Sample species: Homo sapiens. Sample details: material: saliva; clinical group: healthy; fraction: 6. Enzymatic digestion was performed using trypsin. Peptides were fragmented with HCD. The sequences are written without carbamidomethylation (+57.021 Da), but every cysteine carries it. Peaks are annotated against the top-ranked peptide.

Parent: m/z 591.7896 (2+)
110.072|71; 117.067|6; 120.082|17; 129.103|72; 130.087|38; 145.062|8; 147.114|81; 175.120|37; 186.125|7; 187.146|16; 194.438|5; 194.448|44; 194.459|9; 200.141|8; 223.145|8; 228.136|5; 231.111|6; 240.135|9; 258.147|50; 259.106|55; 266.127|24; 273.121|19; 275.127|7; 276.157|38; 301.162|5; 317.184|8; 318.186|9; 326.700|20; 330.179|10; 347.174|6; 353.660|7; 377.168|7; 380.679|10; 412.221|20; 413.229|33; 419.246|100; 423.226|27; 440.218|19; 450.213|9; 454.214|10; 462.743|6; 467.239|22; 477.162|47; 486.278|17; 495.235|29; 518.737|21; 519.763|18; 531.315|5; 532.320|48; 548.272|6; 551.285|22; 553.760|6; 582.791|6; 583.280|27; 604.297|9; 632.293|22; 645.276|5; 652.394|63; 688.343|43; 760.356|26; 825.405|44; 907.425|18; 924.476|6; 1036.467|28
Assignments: 147.114: y1 +K, 276.157: y2 +Q[Deamidated], 423.226: y3 +F, 551.285: y4 +Q, 688.343: y5 +H, 825.405: y6 +H, 924.476: y7 +V, 462.743: y7++, 519.763: y8++ +N, 548.272: y9++ +G, 145.062: b2 +SG, 259.106: b3 +N, 495.235: b5 +VH, 632.293: b6 +H, 760.356: b7 +Q, 380.679: b7++, 907.425: b8 +F, 454.214: b8++, 1036.467: b9 +Q[Deamidated], 518.737: b9++, 129.103: y1-H2O, 130.087: y1-NH3, 258.147: y2-H2O, 117.067: a2, 231.111: a3, 467.239: a5, 604.297: a6, 582.791: precursor-H2O++, 583.280: precursor-NH3++, 266.127: int HQ, 275.127: int HH, 110.072: imm H, 120.082: imm F
Proposed peptides:
1) SGNVHHQFQ[Deamidated]K | 0.99
Modifications: deamidation on Q9 | Calculated monoisotopic mass: 1181.5578 Da | Precursor mass error: +5.8 ppm | Intensity explained: 59% | Cleavages seen: 9 of 9 | Observed mass: 1181.565 Da